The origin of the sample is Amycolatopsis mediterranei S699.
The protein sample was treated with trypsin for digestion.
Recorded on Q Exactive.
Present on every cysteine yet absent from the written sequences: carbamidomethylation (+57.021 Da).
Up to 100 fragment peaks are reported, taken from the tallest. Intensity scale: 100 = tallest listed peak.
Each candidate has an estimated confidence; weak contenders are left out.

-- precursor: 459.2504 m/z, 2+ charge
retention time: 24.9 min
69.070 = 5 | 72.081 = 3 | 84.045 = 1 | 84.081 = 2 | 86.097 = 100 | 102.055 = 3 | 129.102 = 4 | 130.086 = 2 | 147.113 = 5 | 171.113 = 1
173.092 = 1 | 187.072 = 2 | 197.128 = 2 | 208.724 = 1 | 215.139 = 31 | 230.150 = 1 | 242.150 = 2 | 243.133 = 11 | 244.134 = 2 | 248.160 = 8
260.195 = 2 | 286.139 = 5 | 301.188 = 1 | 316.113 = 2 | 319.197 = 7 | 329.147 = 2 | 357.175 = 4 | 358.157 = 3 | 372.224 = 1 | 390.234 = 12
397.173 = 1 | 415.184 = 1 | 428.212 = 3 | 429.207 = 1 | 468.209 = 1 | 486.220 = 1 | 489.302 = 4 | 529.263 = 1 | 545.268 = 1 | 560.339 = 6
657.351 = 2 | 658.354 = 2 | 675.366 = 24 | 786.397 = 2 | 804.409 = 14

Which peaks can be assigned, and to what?
* 72.081 = Imm-V
* 84.045 = Imm-E-18
* 84.081 = Imm-K-17
* 86.097 = Imm-L/I
* 102.055 = Imm-E
* 129.102 = y1-18
* 130.086 = y1-17
* 147.113 = y1
* 171.113 = int AV
* 173.092 = int AT
* 187.072 = int DA
* 215.139 = a2
* 230.150 = y2-18
* 242.150 = int AVA
* 243.133 = b2
* 248.160 = y2
* 286.139 = int DAV
* 301.188 = y3-18
* 316.113 = int EDA
* 319.197 = y3
* 357.175 = int DAVA
* 358.157 = b3
* 372.224 = y4-18
* 390.234 = y4
* 415.184 = int EDAV
* 489.302 = y5
* 560.339 = y6
* 657.351 = y7-18
* 675.366 = y7
* 786.397 = y8-18
* 804.409 = y8

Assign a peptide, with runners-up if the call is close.
1. IEDAVAATK (secure)

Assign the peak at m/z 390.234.
m/z 390.234 corresponds to y4, i.e. the last 4 residues (AATK), charge 1+.

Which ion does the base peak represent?
The peak at m/z 86.097 comes from Imm-L/I, that is, the immonium ion of leucine or isoleucine.

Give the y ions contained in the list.
y1, y2, y3, y4, y5, y6, y7 and y8.